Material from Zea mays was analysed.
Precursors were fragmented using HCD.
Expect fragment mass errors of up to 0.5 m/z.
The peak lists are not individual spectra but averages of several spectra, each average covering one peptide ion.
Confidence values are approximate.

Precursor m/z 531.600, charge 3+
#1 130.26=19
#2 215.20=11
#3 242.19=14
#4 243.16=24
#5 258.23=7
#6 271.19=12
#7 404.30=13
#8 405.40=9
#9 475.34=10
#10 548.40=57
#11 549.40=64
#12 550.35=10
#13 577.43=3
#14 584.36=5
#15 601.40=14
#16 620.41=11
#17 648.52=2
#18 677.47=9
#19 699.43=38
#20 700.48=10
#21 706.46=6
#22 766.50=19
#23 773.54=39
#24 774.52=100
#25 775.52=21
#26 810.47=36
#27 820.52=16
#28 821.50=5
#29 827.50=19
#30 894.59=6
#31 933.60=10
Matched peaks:
699.43 y5
827.50 y6
404.30 b3
475.34 b4
766.50 b7
894.59 b8
810.47 y6-17
258.23 b2-18
601.40 b6-18
700.48 y5 13C
Peptide matches:
1. KFQASGFQNQFYK: high, 90%
Molecular formula: C75H105N19O20 | Monoisotopic mass: 1591.7783 Da | Order not fixed by the main ion series: K1-Q3, S5-F7, N9-K13